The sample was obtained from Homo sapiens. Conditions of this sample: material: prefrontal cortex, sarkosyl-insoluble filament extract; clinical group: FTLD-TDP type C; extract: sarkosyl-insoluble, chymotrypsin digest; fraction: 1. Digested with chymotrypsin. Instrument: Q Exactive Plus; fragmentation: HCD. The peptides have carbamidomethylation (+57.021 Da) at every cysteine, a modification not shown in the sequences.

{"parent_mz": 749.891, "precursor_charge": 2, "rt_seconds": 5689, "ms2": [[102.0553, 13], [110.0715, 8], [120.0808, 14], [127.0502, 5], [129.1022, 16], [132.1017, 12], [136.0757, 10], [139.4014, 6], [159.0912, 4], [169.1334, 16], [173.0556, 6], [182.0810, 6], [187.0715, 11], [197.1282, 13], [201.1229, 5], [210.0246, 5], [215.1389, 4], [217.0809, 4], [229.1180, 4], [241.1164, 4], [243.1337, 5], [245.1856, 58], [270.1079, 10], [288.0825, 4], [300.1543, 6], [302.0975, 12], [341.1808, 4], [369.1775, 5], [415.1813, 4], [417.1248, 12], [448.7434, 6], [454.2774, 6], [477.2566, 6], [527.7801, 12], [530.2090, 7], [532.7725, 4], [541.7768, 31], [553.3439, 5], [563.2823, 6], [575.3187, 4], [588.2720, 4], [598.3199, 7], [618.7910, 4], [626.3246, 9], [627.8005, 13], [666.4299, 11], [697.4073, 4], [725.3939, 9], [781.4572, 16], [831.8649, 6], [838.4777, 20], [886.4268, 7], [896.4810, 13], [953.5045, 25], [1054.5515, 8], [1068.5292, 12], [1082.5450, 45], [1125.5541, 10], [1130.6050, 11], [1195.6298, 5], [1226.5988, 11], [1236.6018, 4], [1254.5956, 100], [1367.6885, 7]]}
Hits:
1) GDPVTRVLDDGELL | firm
Modified residues: none
Chemical formula: C64H107N17O24
Theoretical neutral mass: 1497.7675 Da
Bond coverage: 11 of 13
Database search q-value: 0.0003
Protein: Vesicle-fusing ATPase (NSF, P46459)
Position in protein: 511-524
Protein's organism: Homo sapiens
Neutral mass: 1497.767 Da
Fragment ions: 1254.5956 b12; 245.1856 y2; 953.5045 b9; 838.4777 b8; 169.1334 int. PV-28; 102.0553 imm(E); 197.1282 int. PV; 627.8005 b12(2+); 1068.5292 b10; 417.1248 int. DDGE; 132.1017 y1; 302.0975 int. DGE; 666.4299 int. PVTRVL; 187.0715 int. GE; 1130.6050 y10; 1226.5988 a12; 1125.5541 b11; 270.1079 b3; 725.3939 b7; 626.3246 b6; 1367.6885 b13; 173.0556 b2; 300.1543 int. GEL; 477.2566 b9(2+); 454.2774 int. PVTR; 563.2823 b11(2+); 201.1229 int. VT; 243.1337 int. EL; 553.3439 int. PVTRV; 369.1775 b4; 215.1389 int. EL-28; 288.0825 int. DDG; 618.7910 b12-18(2+); 341.1808 a4; 229.1180 int. LD; 415.1813 int. DGEL